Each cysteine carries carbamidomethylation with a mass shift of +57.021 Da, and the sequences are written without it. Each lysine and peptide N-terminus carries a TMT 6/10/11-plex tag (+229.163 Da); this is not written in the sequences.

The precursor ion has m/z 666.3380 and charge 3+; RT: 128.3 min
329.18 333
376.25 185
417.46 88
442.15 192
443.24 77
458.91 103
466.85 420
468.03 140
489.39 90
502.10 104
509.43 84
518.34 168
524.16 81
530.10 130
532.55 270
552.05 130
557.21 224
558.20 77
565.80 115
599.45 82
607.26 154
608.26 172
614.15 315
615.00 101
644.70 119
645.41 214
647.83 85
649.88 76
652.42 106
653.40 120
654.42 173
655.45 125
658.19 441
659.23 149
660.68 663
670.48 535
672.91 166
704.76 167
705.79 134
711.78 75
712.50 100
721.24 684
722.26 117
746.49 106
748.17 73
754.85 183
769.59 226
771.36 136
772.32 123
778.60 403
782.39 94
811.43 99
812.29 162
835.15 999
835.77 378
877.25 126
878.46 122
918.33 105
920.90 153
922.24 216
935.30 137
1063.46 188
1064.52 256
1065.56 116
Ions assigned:
835.15  b12++
721.24  b10++
670.48  b9++
658.19  y6
778.60  b11++
329.18  y3
614.15  b8++
557.21  y5
442.15  y4
1063.46  b7
659.23  y6 iso1
771.36  y7
711.78  b10-H2O++
Suggested sequence: IQDM[+15.9949]SGWYLTDLPGR, confident, 99%
Mods: oxidation on M4; Formula: C86[13C]4H138N21[15N]O27S; Calculated monoisotopic mass: 1995.9927 Da; Mass error: -0.3 ppm; Backbone bonds with an ion: 6 of 14; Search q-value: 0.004; Organism: Homo sapiens

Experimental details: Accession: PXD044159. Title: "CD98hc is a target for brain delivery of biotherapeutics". In terms of species, the sample is from Homo sapiens. Peptides were generated by digestion with trypsin. Fragmentation: CID; instrument: Orbitrap Fusion. The fragment scans are low resolution (about ±0.5 m/z).